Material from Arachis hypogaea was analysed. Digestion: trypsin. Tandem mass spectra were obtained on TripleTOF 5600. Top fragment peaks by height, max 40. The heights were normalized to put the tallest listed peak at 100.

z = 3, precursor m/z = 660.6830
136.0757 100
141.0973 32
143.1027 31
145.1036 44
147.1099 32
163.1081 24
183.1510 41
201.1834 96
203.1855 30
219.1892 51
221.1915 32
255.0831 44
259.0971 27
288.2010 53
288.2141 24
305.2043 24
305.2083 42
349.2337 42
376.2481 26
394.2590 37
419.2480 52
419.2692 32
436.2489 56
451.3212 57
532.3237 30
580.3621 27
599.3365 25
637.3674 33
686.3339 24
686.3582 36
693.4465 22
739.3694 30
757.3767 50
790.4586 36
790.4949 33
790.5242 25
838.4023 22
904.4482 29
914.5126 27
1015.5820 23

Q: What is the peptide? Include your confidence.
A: [+304.2054]-MYSAFTGQPLEK[+304.2054] [99%]

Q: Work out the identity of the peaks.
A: {"y1 +K[+304.2054]": 451.32, "y2 +E": 580.36, "y3 +L": 693.45, "y4 +P": 790.49, "b1 +[+304.2054]-M": 436.25, "b3 +YS": 686.36, "b4 +A": 757.38, "b5 +F": 904.45, "b4-H2O": 739.37, "Imm-Y": 136.08}

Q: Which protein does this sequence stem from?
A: ATP-dependent Clp protease proteolytic subunit (Ahy_B03g068129, A0A445A8R5), residues 264 to 275; the same sequence is also encoded elsewhere (other genes: 1).

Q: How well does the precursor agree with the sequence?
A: The calculated m/z comes out at 660.6955, for an error of -19.0 ppm.

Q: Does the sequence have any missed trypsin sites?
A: Missed cleavages: none.